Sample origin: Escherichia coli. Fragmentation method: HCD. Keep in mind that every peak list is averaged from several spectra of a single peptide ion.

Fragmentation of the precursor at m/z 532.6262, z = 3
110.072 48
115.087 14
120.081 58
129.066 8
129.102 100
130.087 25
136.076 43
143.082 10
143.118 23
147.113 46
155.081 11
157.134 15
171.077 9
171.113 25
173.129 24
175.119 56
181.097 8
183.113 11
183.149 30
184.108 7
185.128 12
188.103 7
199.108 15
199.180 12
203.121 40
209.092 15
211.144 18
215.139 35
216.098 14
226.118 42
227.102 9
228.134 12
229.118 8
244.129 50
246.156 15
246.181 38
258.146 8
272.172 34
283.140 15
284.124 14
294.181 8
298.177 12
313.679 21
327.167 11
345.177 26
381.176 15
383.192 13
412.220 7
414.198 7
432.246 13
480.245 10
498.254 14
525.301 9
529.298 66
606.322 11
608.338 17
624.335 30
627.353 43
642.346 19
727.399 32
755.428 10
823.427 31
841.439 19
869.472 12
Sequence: DKTPLSLNTPPGEVK
Estimated confidence: 0.99
Molecular formula: C70H118N18O24
Calculated monoisotopic mass: 1594.8566 Da
Cleavages seen: 10 of 14
From protein: Phytase AppA (appA, P07102)
Assignments:
110.072 48 ?
115.087 14 ?
120.081 58 ?
129.066 8 ?
129.102 100 y1-H2O
130.087 25 y1-NH3
136.076 43 ?
143.082 10 ?
143.118 23 ?
147.113 46 y1
155.081 11 ?
157.134 15 ?
171.077 9 ?
171.113 25 ?
173.129 24 ?
175.119 56 ?
181.097 8 ?
183.113 11 ?
183.149 30 ?
184.108 7 ?
185.128 12 ?
188.103 7 ?
199.108 15 ?
199.180 12 ?
203.121 40 ?
209.092 15 ?
211.144 18 ?
215.139 35 ?
216.098 14 ?
226.118 42 b2-H2O
227.102 9 b2-NH3
228.134 12 ?
229.118 8 ?
244.129 50 b2
246.156 15 ?
246.181 38 y2
258.146 8 ?
272.172 34 ?
283.140 15 ?
284.124 14 int PGE
294.181 8 ?
298.177 12 int PLS
313.679 21 y6++
327.167 11 b3-H2O
345.177 26 b3
381.176 15 int PPGE
383.192 13 int PGEV
412.220 7 y8-H2O++
414.198 7 ?
432.246 13 y4
480.245 10 int PPGEV
498.254 14 ?
525.301 9 int PLSLN
529.298 66 y5
606.322 11 ?
608.338 17 y6-H2O
624.335 30 b6-H2O
627.353 43 ?
642.346 19 b6
727.399 32 y7
755.428 10 b7
823.427 31 y8-H2O
841.439 19 y8
869.472 12 b8